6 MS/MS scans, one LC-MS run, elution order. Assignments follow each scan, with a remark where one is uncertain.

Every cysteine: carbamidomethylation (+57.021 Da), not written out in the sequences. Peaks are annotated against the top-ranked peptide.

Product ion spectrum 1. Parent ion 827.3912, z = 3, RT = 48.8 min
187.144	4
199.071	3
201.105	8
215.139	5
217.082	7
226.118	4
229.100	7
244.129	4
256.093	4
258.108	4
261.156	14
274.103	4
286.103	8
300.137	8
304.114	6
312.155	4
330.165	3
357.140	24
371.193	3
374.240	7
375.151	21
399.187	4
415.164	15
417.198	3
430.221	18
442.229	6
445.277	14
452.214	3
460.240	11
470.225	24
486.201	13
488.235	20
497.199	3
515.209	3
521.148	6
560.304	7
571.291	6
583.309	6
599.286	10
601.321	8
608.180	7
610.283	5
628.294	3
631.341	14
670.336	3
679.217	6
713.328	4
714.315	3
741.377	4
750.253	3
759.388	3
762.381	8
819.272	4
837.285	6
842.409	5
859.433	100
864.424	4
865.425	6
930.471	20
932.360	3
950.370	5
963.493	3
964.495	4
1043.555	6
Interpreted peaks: -
Shortlist: none found

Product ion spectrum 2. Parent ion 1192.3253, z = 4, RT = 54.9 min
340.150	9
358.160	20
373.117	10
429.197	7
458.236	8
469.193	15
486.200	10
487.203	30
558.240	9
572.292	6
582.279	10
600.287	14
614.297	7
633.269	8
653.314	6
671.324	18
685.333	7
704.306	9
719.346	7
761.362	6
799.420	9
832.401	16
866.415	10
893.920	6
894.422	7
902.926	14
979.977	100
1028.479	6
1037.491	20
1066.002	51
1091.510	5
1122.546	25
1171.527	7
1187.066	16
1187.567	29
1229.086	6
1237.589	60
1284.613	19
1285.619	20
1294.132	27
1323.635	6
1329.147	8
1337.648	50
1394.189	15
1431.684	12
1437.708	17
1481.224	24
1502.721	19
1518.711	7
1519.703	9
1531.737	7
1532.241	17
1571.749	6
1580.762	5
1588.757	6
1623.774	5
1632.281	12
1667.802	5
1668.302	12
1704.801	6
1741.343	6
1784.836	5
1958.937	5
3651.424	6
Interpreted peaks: -
Shortlist: not identified

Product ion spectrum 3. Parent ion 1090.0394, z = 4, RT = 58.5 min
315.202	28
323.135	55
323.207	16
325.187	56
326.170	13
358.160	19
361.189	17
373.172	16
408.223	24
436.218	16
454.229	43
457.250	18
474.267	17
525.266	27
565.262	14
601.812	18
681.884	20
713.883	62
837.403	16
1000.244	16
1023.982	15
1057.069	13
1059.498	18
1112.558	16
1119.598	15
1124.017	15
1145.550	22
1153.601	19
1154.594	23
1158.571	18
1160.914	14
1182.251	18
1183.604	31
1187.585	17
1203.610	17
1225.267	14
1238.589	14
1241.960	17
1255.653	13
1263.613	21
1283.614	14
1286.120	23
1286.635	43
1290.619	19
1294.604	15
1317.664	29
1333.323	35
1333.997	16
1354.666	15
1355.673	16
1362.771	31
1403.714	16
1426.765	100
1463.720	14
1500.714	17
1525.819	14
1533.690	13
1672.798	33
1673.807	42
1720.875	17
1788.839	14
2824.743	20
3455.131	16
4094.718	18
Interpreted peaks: -
Shortlist: none found

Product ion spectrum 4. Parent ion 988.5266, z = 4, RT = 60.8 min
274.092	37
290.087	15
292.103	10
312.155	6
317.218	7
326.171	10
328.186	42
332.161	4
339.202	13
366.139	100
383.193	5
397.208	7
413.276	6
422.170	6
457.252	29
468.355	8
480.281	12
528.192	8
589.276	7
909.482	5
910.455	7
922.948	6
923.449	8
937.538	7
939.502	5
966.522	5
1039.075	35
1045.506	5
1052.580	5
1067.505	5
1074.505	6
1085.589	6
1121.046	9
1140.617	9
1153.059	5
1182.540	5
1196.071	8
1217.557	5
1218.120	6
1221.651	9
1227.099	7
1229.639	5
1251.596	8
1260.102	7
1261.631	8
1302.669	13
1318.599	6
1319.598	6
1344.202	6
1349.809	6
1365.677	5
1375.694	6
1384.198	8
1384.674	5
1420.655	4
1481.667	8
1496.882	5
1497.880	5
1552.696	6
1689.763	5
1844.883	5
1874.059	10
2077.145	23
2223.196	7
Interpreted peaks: -
Shortlist: no peptide assigned

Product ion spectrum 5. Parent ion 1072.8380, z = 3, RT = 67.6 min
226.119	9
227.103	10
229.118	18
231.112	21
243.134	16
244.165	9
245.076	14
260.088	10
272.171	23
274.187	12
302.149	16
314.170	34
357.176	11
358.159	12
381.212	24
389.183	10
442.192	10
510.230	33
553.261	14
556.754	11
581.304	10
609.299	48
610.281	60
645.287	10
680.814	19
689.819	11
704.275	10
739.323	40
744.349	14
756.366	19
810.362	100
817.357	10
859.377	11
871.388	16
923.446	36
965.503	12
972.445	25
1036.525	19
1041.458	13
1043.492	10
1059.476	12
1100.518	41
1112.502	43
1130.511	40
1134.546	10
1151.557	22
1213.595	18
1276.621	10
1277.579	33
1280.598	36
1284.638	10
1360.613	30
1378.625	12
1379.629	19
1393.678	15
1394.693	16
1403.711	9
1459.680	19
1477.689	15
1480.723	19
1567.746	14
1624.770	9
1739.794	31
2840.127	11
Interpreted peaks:
229.118 → int. DL
243.134 → int. LE
245.076 → int. ED
260.088 → b3
314.170 → int. IAE
358.159 → int. LED
381.212 → y3
510.230 → b5
553.261 → y5
556.754 → b11-H2O^2
581.304 → a6
609.299 → b6
610.281 → y6
680.814 → b13-H2O^2
689.819 → b13^2
739.323 → y7
756.366 → b7
810.362 → y8
871.388 → b8
923.446 → y9
972.445 → b9
1036.525 → y10
1041.458 → b10-H2O
1043.492 → y20^2
1059.476 → b10
1112.502 → b11-H2O
1130.511 → b11
1151.557 → y11
1277.579 → b12
1280.598 → y12
1378.625 → b13
1379.629 → b13+i
1393.678 → y13
1394.693 → y13+i
1459.680 → b14-H2O
1477.689 → b14
1480.723 → y14
1567.746 → y15
1624.770 → y16
Shortlist: {"DGSLHVFDTSAFTVNGSSLEDLIAEGGDYAK with an M+1 precursor": "90%"}

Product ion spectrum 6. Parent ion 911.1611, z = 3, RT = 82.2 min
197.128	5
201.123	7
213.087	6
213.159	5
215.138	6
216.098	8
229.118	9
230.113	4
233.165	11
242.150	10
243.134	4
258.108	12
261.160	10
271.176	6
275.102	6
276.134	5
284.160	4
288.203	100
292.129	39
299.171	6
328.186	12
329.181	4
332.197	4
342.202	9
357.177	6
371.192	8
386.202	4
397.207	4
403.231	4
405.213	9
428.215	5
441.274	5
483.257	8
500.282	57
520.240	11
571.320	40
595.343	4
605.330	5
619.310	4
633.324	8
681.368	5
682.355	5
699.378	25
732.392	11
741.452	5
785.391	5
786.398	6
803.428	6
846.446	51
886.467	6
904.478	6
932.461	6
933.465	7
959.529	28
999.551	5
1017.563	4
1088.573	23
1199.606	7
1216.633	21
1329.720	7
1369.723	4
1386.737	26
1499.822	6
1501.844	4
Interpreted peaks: -
Shortlist: not identified

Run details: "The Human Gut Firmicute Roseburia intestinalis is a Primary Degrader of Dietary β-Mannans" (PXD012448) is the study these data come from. Biological source: Roseburia intestinalis L1-82. The sample: strain: L1-82; genome: PRJNA30005; medium: YCFA with 0.5% glucose; time: mid-exponential phase. Proteins were digested with trypsin. Measured on Q Exactive (HCD).